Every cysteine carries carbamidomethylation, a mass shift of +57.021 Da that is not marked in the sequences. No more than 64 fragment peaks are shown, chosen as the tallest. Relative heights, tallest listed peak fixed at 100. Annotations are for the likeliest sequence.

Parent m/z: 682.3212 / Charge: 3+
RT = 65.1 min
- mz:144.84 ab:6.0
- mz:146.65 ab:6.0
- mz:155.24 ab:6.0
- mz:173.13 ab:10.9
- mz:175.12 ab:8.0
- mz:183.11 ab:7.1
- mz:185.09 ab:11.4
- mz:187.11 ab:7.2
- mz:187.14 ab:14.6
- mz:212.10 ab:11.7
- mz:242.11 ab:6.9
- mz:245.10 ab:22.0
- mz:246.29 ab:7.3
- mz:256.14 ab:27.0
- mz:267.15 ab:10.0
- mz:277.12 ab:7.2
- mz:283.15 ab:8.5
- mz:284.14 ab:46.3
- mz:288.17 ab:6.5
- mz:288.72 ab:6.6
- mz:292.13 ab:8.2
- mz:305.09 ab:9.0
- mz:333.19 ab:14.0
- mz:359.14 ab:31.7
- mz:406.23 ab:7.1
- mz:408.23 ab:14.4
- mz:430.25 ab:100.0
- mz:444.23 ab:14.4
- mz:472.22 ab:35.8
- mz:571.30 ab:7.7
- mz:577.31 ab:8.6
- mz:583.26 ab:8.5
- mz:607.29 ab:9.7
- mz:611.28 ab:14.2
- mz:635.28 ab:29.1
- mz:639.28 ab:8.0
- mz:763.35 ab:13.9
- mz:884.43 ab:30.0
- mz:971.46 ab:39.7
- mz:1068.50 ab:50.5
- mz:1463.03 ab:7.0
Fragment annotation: 185.09 = internal-PS; 212.10 = b3; 242.11 = internal-PSG; 245.10 = internal-PM(ox); 256.14 = internal-PW-CO; 284.14 = internal-PW; 292.13 = internal-YQ; 333.19 = y2; 359.14 = b4; 408.23 = b5-CH4SO; 430.25 = y3; 444.23 = a5; 472.22 = b5; 577.31 = y4; 607.29 = a6; 635.28 = b6; 639.28 = internal-PSGSYF; 763.35 = b7; 884.43 = y7; 971.46 = y8; 1068.50 = y9
Candidate: GGPM(ox)LYQVDPSGSYFPWK 99%
Formula: C96H133N21O27S
Precursor error: +0.8 ppm
Explained intensity: 76%
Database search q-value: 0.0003
Order taken from the database: G1-P3, V8-D9, G12-Y14, W17-K18

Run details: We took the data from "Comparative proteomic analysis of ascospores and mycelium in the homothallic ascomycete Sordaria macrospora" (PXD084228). The sample was sourced from Sordaria macrospora. Recorded for this sample: genotype: wild type; medium: SWG medium. Proteins were digested with trypsin. Data were collected with HCD fragmentation on Q Exactive HF.